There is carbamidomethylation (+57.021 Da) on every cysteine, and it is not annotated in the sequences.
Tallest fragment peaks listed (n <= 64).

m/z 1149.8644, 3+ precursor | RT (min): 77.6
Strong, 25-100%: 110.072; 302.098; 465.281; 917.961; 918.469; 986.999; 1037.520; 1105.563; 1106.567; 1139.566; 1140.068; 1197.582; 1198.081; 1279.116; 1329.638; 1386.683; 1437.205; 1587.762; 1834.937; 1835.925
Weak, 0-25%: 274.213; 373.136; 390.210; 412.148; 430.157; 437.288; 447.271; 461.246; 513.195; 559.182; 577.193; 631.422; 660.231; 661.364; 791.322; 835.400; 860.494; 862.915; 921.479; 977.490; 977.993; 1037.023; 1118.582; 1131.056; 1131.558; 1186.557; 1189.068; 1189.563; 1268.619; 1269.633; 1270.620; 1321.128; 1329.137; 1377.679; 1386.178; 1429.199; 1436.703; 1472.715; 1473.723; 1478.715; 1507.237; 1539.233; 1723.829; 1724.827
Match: DGEAGM(+15.99)TLTYDPTTAALHNGFYPSPYSIATNR (very likely, 90%)
Matched intensity: 32%
Bond coverage: 14 of 31
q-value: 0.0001
Source protein: RNA-binding motif, single-stranded-interacting protein 1 (Rbms1, Q91W59)
Position in protein: 247-278
Organism: Mus musculus
Precursor neutral mass: 3446.571 Da
Fragment assignments: 1106.567 = y10 isotope; 1105.563 = y10; 110.072 = Imm-H; 302.098 = b3; 1139.566 = y21++; 1724.827 = y15 isotope; 513.195 = b6-CH4SO; 577.193 = b6; 660.231 = b7-H2O; 1131.558 = y21-NH3++ isotope; 1269.633 = y11 isotope; 461.246 = y4; 430.157 = b5; 921.479 = y8; 1723.829 = y15; 1268.619 = y11; 1131.056 = y21-NH3++; 791.322 = b8; 373.136 = b4; 559.182 = b6-H2O; 661.364 = y6; 412.148 = b5-H2O; 390.210 = y3; 1329.137 = y24++; 1472.715 = y13

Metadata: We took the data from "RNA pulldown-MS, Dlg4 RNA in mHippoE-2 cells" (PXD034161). Source organism: Mus musculus. Sample details: strain: mHippoE-2; material: hippocampal cell line lysate; extract: RNA pulldown, streptavidin-agarose, biotin elution. Enzyme used for proteolysis: trypsin. The instrument in this experiment was Q Exactive HF.